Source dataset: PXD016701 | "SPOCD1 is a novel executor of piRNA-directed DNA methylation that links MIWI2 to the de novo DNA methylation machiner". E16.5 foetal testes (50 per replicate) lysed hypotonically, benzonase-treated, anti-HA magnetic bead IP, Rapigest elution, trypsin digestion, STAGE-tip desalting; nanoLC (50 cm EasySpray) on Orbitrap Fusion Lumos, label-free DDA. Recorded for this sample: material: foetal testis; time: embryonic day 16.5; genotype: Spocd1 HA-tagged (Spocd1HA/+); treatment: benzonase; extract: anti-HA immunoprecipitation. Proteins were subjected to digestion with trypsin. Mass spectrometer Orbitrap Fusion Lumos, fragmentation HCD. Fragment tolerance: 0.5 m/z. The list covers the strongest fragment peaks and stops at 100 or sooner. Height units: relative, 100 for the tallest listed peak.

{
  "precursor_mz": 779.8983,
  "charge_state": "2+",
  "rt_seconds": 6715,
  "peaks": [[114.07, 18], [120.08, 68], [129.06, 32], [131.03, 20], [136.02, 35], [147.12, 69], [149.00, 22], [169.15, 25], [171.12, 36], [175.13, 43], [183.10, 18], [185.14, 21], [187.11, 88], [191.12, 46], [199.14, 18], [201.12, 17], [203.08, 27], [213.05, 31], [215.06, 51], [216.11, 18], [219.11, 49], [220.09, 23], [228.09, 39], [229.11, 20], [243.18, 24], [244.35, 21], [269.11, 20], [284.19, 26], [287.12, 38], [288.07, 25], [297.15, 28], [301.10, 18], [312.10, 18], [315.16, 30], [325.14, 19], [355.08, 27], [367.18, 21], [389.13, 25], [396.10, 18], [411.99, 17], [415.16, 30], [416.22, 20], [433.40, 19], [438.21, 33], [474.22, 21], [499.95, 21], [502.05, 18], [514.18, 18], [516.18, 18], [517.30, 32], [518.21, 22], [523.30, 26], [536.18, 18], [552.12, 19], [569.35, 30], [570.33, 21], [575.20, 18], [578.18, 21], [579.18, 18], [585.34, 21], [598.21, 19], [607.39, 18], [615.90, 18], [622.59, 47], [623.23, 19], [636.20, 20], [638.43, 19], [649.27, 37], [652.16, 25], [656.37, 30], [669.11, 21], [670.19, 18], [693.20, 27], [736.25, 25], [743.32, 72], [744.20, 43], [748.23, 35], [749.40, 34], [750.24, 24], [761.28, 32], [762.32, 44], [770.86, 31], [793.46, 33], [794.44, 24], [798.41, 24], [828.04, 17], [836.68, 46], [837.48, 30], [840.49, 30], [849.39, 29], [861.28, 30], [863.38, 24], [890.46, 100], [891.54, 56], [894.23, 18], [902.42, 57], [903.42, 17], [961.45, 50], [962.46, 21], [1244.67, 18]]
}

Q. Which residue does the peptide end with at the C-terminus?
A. That is arginine (R).

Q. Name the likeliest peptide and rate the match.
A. (+42.01)-ANSPDAAFSSPALLR [0.99]

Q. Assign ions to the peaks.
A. 175.13 (y1) | 569.35 (y5) | 656.37 (y6) | 743.32 (y7) | 890.46 (y8) | 961.45 (y9) | 1244.67 (y12) | 114.07 (b1) | 228.09 (b2) | 315.16 (b3) | 411.99 (b4) | 598.21 (b6) | 669.11 (b7) | 638.43 (y6-H2O) | 297.15 (b3-H2O) | 652.16 (b7-NH3) | 287.12 (a3) | 770.86 (precursor-H2O++) | 120.08 (immonium F) | 744.20 (y7 isotope) | 891.54 (y8 isotope) | 962.46 (y9 isotope)

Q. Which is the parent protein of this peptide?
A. Phosphorylase b kinase regulatory subunit beta (Phkb, Q7TSH2), residues 2 to 16.

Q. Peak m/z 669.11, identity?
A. You are looking at b7 at m/z 669.11, which corresponds to the first 7 residues (ANSPDAA), charge 1+.

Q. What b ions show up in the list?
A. b1, b2, b3, b4, b6 and b7.